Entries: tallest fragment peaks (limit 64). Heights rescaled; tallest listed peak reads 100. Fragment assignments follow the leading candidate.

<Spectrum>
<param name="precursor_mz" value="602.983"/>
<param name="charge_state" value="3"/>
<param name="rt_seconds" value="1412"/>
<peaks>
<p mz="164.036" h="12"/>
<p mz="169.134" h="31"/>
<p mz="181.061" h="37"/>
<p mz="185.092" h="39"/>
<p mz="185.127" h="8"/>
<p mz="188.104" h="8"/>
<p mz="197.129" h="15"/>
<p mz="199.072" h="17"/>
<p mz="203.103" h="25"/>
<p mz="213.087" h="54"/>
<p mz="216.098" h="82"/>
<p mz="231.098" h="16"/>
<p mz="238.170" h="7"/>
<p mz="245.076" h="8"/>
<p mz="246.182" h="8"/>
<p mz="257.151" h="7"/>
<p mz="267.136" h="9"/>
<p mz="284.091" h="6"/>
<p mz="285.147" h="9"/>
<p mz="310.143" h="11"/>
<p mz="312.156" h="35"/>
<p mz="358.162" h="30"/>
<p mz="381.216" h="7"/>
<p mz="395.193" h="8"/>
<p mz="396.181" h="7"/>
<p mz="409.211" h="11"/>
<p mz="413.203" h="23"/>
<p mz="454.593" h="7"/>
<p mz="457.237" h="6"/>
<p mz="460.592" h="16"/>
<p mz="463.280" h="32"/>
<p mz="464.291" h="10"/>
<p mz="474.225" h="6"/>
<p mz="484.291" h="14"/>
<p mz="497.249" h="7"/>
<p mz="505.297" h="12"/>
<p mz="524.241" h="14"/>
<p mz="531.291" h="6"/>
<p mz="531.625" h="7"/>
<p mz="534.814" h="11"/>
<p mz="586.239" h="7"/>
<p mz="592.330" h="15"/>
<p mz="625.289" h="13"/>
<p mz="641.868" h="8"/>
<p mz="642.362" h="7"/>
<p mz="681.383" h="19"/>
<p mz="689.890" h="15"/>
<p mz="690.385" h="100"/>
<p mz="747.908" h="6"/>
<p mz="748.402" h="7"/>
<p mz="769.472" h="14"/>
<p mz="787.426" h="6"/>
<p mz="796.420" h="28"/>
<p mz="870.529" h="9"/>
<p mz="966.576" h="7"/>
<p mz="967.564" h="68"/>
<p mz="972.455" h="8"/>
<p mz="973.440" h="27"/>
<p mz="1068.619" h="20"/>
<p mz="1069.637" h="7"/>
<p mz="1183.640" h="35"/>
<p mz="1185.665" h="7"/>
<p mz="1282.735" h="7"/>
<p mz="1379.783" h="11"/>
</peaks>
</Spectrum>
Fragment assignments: 169.13 = internal PV-CO; 185.09 = internal PD-CO; 188.10 = a2; 197.13 = internal PV; 199.07 = b2-NH3; 213.09 = internal PD; 216.10 = b2; 238.17 = y2; 310.14 = internal PDP; 312.16 = internal DPV; 409.21 = internal PDPV; 413.20 = internal PVDT; 463.28 = y4; 484.29 = y9 2+; 505.30 = internal PTSSK[Label:2H(4)]; 524.24 = internal PDPVD; 531.29 = y15 3+; 531.63 = y15 3+ iso1; 534.81 = y10 2+; 592.33 = y11 2+; 625.29 = internal PDPVDT; 641.87 = y12 2+; 681.38 = y13-H2O 2+; 690.39 = y13 2+; 747.91 = y14 2+; 769.47 = y7; 787.43 = y15-H2O 2+; 796.42 = y15 2+; 870.53 = y8; 967.56 = y9; 1068.62 = y10; 1183.64 = y11; 1282.74 = y12; 1379.78 = y13
Possible identities: {"SQPDPVDTPTSSK[Label:2H(4)]PQSK[Label:2H(4)]": "99%"}
Elemental formula: C75H115[2H]8N21O30
Calculated monoisotopic mass: 1805.9247 Da
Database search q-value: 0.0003
Protein match: Proliferation marker protein Ki-67 (MKI67, P46013)
Residues: 1496-1512
Species: Homo sapiens
Measured neutral mass: 1805.927 Da

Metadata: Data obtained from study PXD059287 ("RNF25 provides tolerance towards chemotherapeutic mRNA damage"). Taxonomy: Homo sapiens. The protease used was trypsin. Fragment spectra were generated by HCD and measured on Q Exactive Plus.